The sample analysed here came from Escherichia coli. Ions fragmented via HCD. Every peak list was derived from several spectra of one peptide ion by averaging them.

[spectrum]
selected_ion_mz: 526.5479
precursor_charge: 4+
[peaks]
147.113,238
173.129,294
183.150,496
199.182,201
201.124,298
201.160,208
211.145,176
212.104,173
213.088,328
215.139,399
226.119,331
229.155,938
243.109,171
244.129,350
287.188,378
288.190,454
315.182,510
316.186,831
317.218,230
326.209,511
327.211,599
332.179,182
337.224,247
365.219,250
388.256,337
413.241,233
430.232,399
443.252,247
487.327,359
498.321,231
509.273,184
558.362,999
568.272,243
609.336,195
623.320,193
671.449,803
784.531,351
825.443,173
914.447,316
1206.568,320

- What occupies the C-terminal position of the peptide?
  Lysine, i.e. K.

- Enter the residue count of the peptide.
  20 residues long.

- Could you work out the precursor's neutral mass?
  By the relation M = (m/z − 1.00728) × 4, M is 2102.162 Da.

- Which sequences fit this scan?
  LSKLDNGEYDAIILAVAGLK
Assignment confidence: very high

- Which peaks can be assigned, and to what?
  y6 at 558.362; y7 at 671.449; y5 at 487.327; y8 at 784.531; y4 at 388.256; b11 at 1206.568; b2 at 201.124; a2 at 173.129; b10++ at 568.272; y1 at 147.113; int(DAII) at 413.241; y3 at 317.218

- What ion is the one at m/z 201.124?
  That peak, m/z 201.124, is b2: the first 2 residues (LS), charge 1+.

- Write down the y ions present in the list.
  y1, y3, y4, y5, y6, y7 and y8.

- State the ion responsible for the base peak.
  m/z 558.362 is labelled y6, which refers to the last 6 residues (AVAGLK), charge 1+.